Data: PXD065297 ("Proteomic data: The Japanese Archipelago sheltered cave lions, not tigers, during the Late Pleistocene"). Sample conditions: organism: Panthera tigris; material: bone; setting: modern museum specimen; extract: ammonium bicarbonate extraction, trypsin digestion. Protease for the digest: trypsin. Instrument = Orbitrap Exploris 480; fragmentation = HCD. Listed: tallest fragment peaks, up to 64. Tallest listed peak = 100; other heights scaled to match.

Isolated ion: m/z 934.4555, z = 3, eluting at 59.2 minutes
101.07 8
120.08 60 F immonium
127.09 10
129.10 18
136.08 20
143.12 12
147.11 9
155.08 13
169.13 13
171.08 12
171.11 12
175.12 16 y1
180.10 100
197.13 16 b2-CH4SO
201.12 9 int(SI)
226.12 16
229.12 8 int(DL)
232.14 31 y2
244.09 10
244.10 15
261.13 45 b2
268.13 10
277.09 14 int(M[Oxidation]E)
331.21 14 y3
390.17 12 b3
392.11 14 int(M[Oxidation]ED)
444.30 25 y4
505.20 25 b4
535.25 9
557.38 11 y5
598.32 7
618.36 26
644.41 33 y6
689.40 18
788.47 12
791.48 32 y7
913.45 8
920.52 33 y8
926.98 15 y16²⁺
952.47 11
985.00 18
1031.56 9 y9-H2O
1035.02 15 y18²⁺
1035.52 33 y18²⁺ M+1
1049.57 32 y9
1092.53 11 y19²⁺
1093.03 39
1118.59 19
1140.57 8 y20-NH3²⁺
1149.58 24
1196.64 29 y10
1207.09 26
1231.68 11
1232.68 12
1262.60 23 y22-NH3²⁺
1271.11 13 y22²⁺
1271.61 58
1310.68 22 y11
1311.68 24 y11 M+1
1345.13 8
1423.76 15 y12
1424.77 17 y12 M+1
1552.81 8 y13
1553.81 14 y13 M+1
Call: IM[Oxidation]EDLDTN[Deamidated]GDKELNFEEFSILVGR
Probability correct: 0.90
Mass error: +11.9 ppm; Matched intensity: 54%; Backbone bonds with an ion: 19 of 23; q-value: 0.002; Neutral mass: 2800.345 Da